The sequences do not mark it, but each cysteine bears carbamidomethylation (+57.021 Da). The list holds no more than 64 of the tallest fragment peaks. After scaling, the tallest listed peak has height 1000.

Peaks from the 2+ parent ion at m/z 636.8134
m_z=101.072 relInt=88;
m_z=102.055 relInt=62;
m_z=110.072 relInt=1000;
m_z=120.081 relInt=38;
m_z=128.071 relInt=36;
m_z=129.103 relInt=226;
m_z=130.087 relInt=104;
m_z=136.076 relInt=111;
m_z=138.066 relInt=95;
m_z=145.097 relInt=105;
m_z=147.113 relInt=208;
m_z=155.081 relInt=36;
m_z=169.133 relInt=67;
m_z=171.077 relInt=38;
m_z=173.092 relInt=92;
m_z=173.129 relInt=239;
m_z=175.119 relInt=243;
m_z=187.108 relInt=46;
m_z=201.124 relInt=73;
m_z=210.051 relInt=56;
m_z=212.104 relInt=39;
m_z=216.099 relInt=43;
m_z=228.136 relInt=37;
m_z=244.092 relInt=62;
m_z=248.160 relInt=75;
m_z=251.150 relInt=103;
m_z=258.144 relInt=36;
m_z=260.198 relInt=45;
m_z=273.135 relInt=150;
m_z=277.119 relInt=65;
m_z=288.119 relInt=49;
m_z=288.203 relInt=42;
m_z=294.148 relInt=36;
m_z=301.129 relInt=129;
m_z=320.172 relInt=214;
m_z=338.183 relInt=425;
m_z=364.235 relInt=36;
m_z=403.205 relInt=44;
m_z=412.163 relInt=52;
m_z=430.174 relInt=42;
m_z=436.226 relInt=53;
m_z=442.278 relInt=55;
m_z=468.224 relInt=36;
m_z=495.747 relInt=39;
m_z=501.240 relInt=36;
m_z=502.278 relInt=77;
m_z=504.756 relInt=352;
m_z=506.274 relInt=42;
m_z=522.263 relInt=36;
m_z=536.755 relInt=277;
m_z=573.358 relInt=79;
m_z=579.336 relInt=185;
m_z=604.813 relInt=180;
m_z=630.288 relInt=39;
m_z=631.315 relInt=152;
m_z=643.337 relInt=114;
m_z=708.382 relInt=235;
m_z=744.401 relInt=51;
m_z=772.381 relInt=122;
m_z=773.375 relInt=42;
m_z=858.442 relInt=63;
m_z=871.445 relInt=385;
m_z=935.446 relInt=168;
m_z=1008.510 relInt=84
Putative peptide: SLHYEHAM[Oxidation]IR
ID confidence: high, 99%
Chemical formula: C55H85N17O16S; Calculated monoisotopic mass: 1271.6081 Da; Precursor error: +3.3 ppm; Bond coverage: 7 of 9; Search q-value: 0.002; Organism: Caenorhabditis elegans
Marked peaks: 110.072 -> imm H, 338.183 -> b(3), 871.445 -> y(7)-CH4SO, 504.756 -> y(8)-CH4SO++, 536.755 -> y(8)++, 175.119 -> y(1), 173.129 -> a(2), 708.382 -> y(6)-CH4SO, 320.172 -> b(3)-H2O, 579.336 -> y(5)-CH4SO, 604.813 -> parent-CH4SO++, 935.446 -> y(7), 273.135 -> int. HY-CO, 301.129 -> int. HY, 772.381 -> y(6), 643.337 -> y(5), 136.076 -> imm Y, 251.150 -> int. LH, 201.124 -> b(2), 102.055 -> imm E, 442.278 -> y(4)-CH4SO, 436.226 -> y(7)-CH4SO++, 412.163 -> int. HYE-H2O, 288.203 -> y(2), 430.174 -> int. HYE, 506.274 -> y(4), 630.288 -> b(5), 501.240 -> b(4), 468.224 -> y(7)++

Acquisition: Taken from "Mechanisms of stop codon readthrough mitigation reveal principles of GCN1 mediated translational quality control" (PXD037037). The study covers Caenorhabditis elegans and Homo sapiens. The digesting enzyme was trypsin. Spectra from Q Exactive HF, fragmentation method HCD.